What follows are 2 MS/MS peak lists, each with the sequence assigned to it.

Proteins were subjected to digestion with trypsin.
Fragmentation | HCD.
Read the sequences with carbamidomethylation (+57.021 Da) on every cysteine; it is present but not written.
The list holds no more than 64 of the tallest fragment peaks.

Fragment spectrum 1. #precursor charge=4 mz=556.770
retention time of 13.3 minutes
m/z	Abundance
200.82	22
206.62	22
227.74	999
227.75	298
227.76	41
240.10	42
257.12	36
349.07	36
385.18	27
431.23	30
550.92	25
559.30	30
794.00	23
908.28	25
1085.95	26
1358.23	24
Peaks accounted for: 431.23: y3 +QQR; 559.30: y4 +Q; 257.12: b2 +QQ; 385.18: b3 +Q; 240.10: b2-NH3
Top candidate: QQQQQQQQQQQQQQQQR [0.90]
Neutral mass: 2223.051 Da

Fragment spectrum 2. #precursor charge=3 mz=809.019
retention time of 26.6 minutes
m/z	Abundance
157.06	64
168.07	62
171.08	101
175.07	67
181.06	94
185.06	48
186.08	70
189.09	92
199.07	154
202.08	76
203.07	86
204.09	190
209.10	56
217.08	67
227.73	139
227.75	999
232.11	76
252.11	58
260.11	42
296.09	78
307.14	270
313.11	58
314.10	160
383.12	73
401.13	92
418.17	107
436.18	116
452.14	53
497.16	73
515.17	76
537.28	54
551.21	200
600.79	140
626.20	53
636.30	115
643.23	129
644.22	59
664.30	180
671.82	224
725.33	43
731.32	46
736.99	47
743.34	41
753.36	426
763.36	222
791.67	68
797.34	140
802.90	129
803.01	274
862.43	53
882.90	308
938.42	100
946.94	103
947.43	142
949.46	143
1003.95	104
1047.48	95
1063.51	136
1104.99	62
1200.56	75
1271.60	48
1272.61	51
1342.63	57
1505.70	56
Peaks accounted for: 307.14: y2 +CK; 436.18: y3 +E; 551.21: y4 +D; 664.30: y5 +I; 763.36: y6 +V; 862.43: y7 +V; 949.46: y8 +S; 1063.51: y9 +N; 1200.56: y10 +H; 600.79: y10²⁺; 1271.60: y11 +A; 636.30: y11²⁺; 1342.63: y12 +A; 671.82: y12²⁺; 1505.70: y13 +Y; 753.36: y13²⁺; 802.90: y14²⁺ +V; 882.90: y15²⁺ +C; 946.94: y16²⁺ +Q; 1003.95: y17²⁺ +N; 1047.48: y18²⁺ +S; 1104.99: y19²⁺ +N(deam); 736.99: y19³⁺; 217.08: b2 +ES; 418.17: y3-H2O; 938.42: y16-NH3²⁺; 199.07: b2-H2O; 314.10: b3-H2O; 401.13: b4-H2O; 515.17: b5-H2O; 643.23: b6-H2O; 644.22: b6-NH3; 189.09: a2; 803.01: p-H2O³⁺; 175.07: SN(deam)-CO internal; 185.06: SN(deam)-H2O internal; 202.08: SN internal; 203.07: SN(deam) internal; 209.10: AH internal; 232.11: CV-CO internal; 252.11: HN internal; 260.11: CV internal; 947.43: y16²⁺ 13C; 1272.61: y11 13C
Top candidate: ESN(deam)SNQCVYAAHNSVVIDECK [0.98]
Neutral mass: 2424.035 Da